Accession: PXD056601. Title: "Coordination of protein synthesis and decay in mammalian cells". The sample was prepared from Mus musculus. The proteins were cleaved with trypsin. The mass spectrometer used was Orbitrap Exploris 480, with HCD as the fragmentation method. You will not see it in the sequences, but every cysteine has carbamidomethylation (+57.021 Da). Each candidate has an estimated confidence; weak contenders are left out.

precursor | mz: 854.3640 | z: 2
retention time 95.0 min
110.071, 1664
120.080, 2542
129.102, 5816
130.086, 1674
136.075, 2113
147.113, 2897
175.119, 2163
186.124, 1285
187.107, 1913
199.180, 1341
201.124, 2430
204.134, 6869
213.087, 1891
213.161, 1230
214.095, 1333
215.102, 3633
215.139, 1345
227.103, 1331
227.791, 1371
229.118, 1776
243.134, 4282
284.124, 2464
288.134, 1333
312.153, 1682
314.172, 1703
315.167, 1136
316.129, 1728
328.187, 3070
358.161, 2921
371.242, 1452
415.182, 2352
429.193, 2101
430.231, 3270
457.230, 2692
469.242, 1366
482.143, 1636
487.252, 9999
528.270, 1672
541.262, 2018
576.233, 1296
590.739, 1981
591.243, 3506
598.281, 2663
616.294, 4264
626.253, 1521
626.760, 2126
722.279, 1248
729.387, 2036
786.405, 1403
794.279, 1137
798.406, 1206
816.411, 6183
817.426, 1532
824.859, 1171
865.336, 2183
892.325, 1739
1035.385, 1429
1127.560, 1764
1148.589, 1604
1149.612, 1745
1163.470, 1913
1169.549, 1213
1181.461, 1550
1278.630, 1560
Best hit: VDIEAPDVSIEGPEGK with an iron(III) ion in place of three protons (+52.911 Da) (unlocalised), probability 90%
Organism: Mus musculus; Measured neutral mass: 1706.713 Da
Peak identities:
- 129.102: y1-H2O
- 130.086: y1-NH3
- 147.113: y1
- 186.124: y2-H2O
- 187.107: a2
- 201.124: SI internal
- 204.134: y2
- 215.102: b2
- 215.139: IE-CO internal
- 227.103: PE internal
- 229.118: DI internal
- 243.134: IE internal
- 284.124: EGP internal
- 314.172: IEA internal
- 315.167: y3-H2O
- 328.187: b3
- 358.161: DIE internal
- 430.231: y4
- 457.230: b4
- 469.242: y5-H2O
- 487.252: y5
- 528.270: b5
- 590.739: y11²⁺
- 598.281: y6-H2O
- 616.294: y6
- 626.253: y12²⁺
- 626.760: y12²⁺ isotope
- 729.387: y7
- 798.406: y8-H2O
- 816.411: y8
- 892.325: b8